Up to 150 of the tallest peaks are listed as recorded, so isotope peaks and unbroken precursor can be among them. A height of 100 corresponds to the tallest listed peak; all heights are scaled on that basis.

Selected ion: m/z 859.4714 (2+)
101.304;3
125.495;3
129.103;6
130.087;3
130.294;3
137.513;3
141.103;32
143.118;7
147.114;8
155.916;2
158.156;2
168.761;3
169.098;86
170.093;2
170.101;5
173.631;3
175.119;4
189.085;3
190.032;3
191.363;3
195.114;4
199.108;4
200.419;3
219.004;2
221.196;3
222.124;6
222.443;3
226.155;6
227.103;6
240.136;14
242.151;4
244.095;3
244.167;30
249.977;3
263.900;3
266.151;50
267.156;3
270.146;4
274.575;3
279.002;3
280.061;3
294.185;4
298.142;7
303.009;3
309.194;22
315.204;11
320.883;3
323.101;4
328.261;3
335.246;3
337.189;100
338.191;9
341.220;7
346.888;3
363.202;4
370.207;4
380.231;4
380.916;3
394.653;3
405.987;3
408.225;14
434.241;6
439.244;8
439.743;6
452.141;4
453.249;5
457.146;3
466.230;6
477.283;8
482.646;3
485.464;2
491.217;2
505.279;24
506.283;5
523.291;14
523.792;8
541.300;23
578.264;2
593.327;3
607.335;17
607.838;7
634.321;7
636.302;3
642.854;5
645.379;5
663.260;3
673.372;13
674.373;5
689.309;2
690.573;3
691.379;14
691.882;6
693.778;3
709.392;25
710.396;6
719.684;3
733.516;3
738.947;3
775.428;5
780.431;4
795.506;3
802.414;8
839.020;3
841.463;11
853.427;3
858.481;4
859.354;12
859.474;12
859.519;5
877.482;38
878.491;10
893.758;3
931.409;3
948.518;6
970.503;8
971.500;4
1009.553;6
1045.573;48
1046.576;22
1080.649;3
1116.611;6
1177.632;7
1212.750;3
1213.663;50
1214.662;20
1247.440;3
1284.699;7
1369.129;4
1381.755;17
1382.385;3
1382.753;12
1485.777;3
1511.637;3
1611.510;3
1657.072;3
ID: PAPAPAPAPAPAPAPEAPK
Estimated probability: 99%
Modified residues: none; Monoisotopic mass: 1716.9199 Da; Cleavages seen: 15 of 18; Protein match: Myosin light chain 4 (MYL4, P12829); Protein positions: 17-35; Taxon: Homo sapiens; Measured neutral mass: 1716.928 Da; Residues whose order the peaks leave open: P1-A2, P13-A14, P15-E16
Annotation:
- y1-H2O, 129.103
- y1-NH3, 130.087
- a2, 141.103
- y1, 147.114
- b2, 169.098
- b2 M+1, 170.101
- int. PE-CO, 199.108
- y2-H2O, 226.155
- int. PE, 227.103
- int. APA, 240.136
- y2, 244.167
- b3, 266.151
- b3 M+1, 267.156
- int. APE, 298.142
- a4, 309.194
- y3, 315.204
- b4, 337.189
- b4 M+1, 338.191
- b5, 434.241
- y9++, 439.244
- y9++ M+1, 439.743
- int. PAPEA, 466.230
- a6, 477.283
- b6, 505.279
- b6 M+1, 506.283
- y11++, 523.291
- y11++ M+1, 523.792
- y5, 541.300
- y13++, 607.335
- y13++ M+1, 607.838
- y14++, 642.854
- a8, 645.379
- b8, 673.372
- b8 M+1, 674.373
- y15++, 691.379
- y15++ M+1, 691.882
- y7, 709.392
- y7 M+1, 710.396
- y17++, 775.428
- y8, 780.431
- b10, 841.463
- prec++, 859.474
- y9, 877.482
- y9 M+1, 878.491
- y10, 948.518
- b12, 1009.553
- y11, 1045.573
- y11 M+1, 1046.576
- y12, 1116.611
- b14, 1177.632
- y13, 1213.663
- y13 M+1, 1214.662
- y14, 1284.699
- y15, 1381.755
- y15 M+1, 1382.753

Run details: Species of origin: Homo sapiens. Fragmentation | HCD.